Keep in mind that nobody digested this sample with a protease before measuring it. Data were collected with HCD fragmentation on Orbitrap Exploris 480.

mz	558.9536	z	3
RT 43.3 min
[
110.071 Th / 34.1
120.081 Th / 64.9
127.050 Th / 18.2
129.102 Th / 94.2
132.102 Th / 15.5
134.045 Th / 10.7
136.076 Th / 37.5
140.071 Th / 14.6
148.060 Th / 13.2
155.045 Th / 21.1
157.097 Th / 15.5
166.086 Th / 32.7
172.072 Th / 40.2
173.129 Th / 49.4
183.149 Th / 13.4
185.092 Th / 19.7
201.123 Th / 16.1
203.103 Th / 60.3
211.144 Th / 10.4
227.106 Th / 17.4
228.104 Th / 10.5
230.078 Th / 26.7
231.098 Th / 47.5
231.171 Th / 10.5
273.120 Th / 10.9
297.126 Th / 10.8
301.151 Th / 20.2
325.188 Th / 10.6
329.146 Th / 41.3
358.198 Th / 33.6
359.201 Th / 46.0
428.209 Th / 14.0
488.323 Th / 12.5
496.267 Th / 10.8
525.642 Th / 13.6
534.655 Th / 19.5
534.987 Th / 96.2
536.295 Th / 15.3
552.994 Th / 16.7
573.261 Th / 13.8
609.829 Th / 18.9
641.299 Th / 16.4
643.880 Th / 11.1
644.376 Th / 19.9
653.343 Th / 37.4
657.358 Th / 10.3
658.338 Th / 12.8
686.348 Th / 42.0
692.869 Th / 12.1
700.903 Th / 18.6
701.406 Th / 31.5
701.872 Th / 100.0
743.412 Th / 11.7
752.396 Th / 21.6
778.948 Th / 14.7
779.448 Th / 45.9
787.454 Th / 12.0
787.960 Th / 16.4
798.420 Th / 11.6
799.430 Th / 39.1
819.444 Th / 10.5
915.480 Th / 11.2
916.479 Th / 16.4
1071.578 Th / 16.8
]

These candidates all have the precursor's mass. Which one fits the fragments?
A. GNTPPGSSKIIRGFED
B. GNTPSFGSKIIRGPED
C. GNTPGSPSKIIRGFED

Option B, GNTPSFGSKIIRGPED.

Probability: 0.99
Fragment matches: immonium F at 120.081, y1 at 134.045, b2-NH3 at 155.045, b2 at 172.072, b3 at 273.120, y10^2 at 536.295, y5 at 573.261, y11^2 at 609.829, y12^2 at 653.343, y6 at 686.348, y13-H2O^2 at 692.869, y13^2 at 701.872, y14^2 at 752.396, y7 at 799.430, y10 at 1071.578